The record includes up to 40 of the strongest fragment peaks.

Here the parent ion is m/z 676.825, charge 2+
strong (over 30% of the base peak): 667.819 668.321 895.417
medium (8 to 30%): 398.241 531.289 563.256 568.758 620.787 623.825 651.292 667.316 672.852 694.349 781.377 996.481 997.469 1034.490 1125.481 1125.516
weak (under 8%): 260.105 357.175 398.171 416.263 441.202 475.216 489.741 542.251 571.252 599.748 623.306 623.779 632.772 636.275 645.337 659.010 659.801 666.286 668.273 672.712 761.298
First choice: QVETNSYDIQR, probability 99%
Mods: none
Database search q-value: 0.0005
Stretches of unproven order: Q1-V2, I9-R11
Fragment annotation: 357.175 -> b3; 416.263 -> y3; 441.202 -> b4-NH3; 489.741 -> y8-H2O++; 531.289 -> y4; 563.256 -> y9++; 667.819 -> precursor-H2O++; 668.321 -> precursor-NH3++; 694.349 -> y5; 781.377 -> y6; 895.417 -> y7; 996.481 -> y8; 1125.516 -> y9

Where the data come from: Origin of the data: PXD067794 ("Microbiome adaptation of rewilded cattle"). Sample: Bos taurus. Conditions of this sample: material: feces; setting: rewilded free-ranging herd, forest and coastal foraging; extract: microbial cell protein, in-gel tryptic digest. Proteolytic enzyme: trypsin. Mass spectrometer: timsTOF Pro.